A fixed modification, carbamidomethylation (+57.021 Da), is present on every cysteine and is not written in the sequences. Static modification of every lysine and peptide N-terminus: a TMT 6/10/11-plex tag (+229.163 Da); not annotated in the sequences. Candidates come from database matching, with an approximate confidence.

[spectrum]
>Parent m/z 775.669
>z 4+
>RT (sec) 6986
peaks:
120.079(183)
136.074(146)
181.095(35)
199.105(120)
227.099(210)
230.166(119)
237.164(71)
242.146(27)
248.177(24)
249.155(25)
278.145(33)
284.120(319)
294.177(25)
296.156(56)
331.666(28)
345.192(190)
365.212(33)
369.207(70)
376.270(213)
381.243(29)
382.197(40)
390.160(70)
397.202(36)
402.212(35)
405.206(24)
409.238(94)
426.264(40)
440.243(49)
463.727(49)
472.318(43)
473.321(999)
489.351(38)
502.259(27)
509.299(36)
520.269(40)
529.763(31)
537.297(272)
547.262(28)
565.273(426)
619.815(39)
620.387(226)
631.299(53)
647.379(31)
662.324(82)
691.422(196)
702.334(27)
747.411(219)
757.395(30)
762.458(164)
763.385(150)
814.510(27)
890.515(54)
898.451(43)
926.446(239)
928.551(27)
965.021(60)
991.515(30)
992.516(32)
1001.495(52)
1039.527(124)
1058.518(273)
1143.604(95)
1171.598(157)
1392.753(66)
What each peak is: 376.270 [y1] | 473.321 [y2] | 237.164 [y2²⁺] | 620.387 [y3] | 691.422 [y4] | 762.458 [y5] | 890.515 [y6] | 1392.753 [y10] | 965.021 [y15²⁺] | 345.192 [b1] | 402.212 [b2] | 565.273 [b3] | 662.324 [b4] | 1001.495 [b7] | 1058.518 [b8] | 1171.598 [b9] | 547.262 [b3-H2O] | 757.395 [b5-H2O] | 1143.604 [a9] | 181.095 [internal-PT-H2O] | 199.105 [internal-PT] | 227.099 [internal-PE] | 242.146 [internal-LQ] | 278.145 [internal-PPT-H2O] | 284.120 [internal-PEG] | 296.156 [internal-PPT] | 365.212 [internal-GLPP] | 390.160 [internal-PEY] | 397.202 [internal-LPEG] | 405.206 [internal-YLQ] | 409.238 [internal-LPPT] | 440.243 [internal-PTLQ] | 537.297 [internal-PPTLQ] | 631.299 [internal-PEYLQ] | 702.334 [internal-PEYLQA] | 120.079 [imm. F] | 136.074 [imm. Y] | 230.166 [whole tag]
What it could be:
1. N(+0.98)GYPLPEGLPPTLQPEYLQAAFPK 99%
Mods: deamidation on N1
Molecular formula: C141[13C]8H225N29[15N]2O40
Bonds covered: 14 of 23
Taxon: Mus musculus
Precursor neutral mass: 3098.647 Da
Stretches of unproven order: L5-E7, P10-Q14, P15-L18

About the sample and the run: Species: Mus musculus. The sample: run type: fraction series; material: striatum; mixed conditions: vehicle + L-dopa and sitagliptin + L-dopa; fraction: fraction 09. Proteins were digested with trypsin. Acquisition details: instrument Orbitrap Exploris 240, fragmentation HCD.